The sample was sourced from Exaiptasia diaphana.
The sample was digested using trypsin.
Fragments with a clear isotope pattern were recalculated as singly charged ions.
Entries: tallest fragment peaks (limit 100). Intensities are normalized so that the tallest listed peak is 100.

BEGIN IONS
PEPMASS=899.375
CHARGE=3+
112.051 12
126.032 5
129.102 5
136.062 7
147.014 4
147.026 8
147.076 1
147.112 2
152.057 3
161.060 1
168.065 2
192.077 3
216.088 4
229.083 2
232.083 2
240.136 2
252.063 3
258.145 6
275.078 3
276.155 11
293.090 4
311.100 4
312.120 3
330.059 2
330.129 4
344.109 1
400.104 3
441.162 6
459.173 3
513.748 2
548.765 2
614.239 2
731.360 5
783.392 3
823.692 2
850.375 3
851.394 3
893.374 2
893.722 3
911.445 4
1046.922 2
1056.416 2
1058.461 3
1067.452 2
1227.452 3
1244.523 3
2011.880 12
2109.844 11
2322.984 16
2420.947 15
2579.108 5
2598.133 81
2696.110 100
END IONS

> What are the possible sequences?
[+42.0106]-ADTEKPVQNAEEDAEES[+79.9663]PKDDEK (confident)

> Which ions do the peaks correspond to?
147.112 is y1, 276.155 is y2, 731.360 is y6, 614.239 is y10++, 2109.844 is y18, 229.083 is b2, 330.129 is b3, 459.173 is b4, 783.392 is b7, 911.445 is b8, 548.765 is b10++, 2420.947 is b21, 129.102 is y1-H2O, 258.145 is y2-H2O, 1058.461 is y9-H3PO4, 1244.523 is y11-H3PO4, 2011.880 is y18-H3PO4, 1046.922 is y18-NH3++, 312.120 is b3-H2O, 441.162 is b4-H2O, 2322.984 is b21-H3PO4, 893.374 is prec-H2O+++, 2696.110 is prec

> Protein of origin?
DEK-C domain-containing protein (A0A913Y948), residues 2 to 24.

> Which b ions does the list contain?
b2, b3, b4, b7, b8, b10 and b21.